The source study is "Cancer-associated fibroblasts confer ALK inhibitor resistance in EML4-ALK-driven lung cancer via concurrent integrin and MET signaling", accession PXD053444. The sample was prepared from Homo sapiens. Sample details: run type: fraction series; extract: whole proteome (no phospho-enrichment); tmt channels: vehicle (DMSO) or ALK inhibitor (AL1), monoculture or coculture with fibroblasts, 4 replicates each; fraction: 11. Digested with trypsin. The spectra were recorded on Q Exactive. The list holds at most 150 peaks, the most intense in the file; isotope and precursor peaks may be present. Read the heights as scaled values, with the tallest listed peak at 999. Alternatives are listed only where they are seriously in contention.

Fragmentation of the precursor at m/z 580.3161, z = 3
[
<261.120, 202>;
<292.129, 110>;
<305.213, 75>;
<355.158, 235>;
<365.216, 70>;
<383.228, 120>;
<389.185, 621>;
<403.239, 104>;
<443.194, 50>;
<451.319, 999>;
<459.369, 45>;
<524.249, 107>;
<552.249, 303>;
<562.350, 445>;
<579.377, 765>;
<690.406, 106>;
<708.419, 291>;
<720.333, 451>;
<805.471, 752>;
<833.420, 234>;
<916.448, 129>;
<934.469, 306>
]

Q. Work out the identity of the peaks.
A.
  451.32 y1
  708.42 y3
  805.47 y4
  403.24 y4^2+
  261.12 b2
  389.19 b3
  552.25 b4
  720.33 b6
  833.42 b7
  934.47 b8
  562.35 y2-NH3
  690.41 y3-H2O
  916.45 b8-H2O
  524.25 a4
  292.13 int(YQ)
  355.16 int(PEQ)
  383.23 int(PALT)
  305.21 tag ion

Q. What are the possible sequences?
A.
1. PYQYPALTPEQK(+304.21) (almost certain, 99%)

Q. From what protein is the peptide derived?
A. Fructose-bisphosphate aldolase A (ALDOA, P04075), residues 2 to 13.